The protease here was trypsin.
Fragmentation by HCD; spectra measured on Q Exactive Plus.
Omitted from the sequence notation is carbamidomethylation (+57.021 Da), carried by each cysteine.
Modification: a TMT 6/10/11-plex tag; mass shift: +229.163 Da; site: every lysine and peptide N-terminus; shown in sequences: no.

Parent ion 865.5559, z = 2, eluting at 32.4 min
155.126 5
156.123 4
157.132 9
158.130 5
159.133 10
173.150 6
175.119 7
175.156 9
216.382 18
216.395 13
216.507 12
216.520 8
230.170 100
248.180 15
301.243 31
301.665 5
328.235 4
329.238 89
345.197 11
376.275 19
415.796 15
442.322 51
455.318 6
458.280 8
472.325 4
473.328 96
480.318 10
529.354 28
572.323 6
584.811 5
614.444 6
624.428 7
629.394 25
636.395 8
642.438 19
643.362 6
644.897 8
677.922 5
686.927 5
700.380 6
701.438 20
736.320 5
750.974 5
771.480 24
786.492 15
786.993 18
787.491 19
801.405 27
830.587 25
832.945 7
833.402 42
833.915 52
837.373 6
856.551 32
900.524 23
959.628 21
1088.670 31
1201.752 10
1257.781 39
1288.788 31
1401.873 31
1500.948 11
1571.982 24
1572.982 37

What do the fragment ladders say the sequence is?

The precursor's neutral mass is 1729.097 Da, given m/z 865.5559 and charge 2+.

Reading from the C-terminal end, the y series starts at water plus a proton (19.018):
y1 376.275: +357.257 = K(+229.16)
y2 473.328: +97.053 = P
y3 830.587: +357.259 = K(+229.16)
y4 959.628: +129.041 = E
y5 1088.670: +129.042 = E
y6 1201.752: +113.082 = L/I
y7 1288.788: +87.036 = S
y8 1401.873: +113.085 = L/I
The last y ion falls 328.23 short of MH+, which corresponds to V with the terminal +229.16

We read the b series from the N-terminus, starting from a proton (1.007):
b1 329.238: +328.231 = V with the terminal +229.16
b2 442.322: +113.084 = L/I
b3 529.354: +87.032 = S
b4 642.438: +113.084 = L/I
b5 771.480: +129.042 = E
b6 900.524: +129.044 = E
b7 1257.781: +357.257 = K(+229.16)
How far from the last b ion to MH+ minus water? 454.31 = a gap consistent with K(+229.16) + P

matched_peptide = VLSIEEKPK; calculated_mass = 1729.096 Da. The steps do not tell L from I, so the letters chosen there are not shown by the ladders.

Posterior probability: 99%
What each peak is:
m/z 230.170: tag ion
m/z 473.328: y2+
m/z 329.238: b1+
m/z 442.322: b2+
m/z 1257.781: b7+
m/z 856.551: precursor-H2O++
m/z 301.243: a1+
m/z 1288.788: y7+
m/z 1401.873: y8+
m/z 1088.670: y5+
m/z 529.354: b3+
m/z 629.394: b7++
m/z 830.587: y3+
m/z 771.480: b5+
m/z 900.524: b6+
m/z 959.628: y4+
m/z 701.438: y8++
m/z 376.275: y1+
m/z 642.438: b4+
m/z 1201.752: y6+
m/z 480.318: y4++
m/z 644.897: y7++
m/z 624.428: b4-H2O+
m/z 455.318: y2-H2O+
m/z 614.444: a4+
m/z 677.922: b8++